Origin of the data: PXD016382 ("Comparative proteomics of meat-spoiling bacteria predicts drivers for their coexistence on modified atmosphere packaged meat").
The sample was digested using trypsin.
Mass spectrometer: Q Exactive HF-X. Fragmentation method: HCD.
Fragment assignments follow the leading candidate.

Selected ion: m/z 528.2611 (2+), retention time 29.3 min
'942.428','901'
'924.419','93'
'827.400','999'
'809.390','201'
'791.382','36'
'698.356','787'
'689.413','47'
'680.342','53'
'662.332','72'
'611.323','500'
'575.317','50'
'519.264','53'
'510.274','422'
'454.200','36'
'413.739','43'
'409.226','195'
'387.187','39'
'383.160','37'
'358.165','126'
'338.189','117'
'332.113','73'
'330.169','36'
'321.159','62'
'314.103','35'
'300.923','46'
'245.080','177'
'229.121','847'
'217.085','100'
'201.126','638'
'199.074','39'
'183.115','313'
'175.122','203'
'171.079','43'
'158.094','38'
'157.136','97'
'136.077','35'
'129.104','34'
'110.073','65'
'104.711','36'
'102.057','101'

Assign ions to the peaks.
y1 +R = 175.122, y2 +Y = 338.189, y3 +A = 409.226, y4 +T = 510.274, y5 +T = 611.323, y6 +S = 698.356, y7 +E = 827.400, y8 +D = 942.428, b2 +LD = 229.121, b3 +E = 358.165, y1-NH3 = 158.094, y2-NH3 = 321.159, y6-H2O = 680.342, y7-H2O = 809.390, y8-H2O = 924.419, a2 = 201.126, a3 = 330.169, internal ES-H2O = 199.074, internal ES = 217.085, internal DE = 245.080, internal DES-H2O = 314.103, internal DES = 332.113, imm E = 102.057, imm Y = 136.077

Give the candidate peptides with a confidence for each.
1) LDESTTAYR - 0.99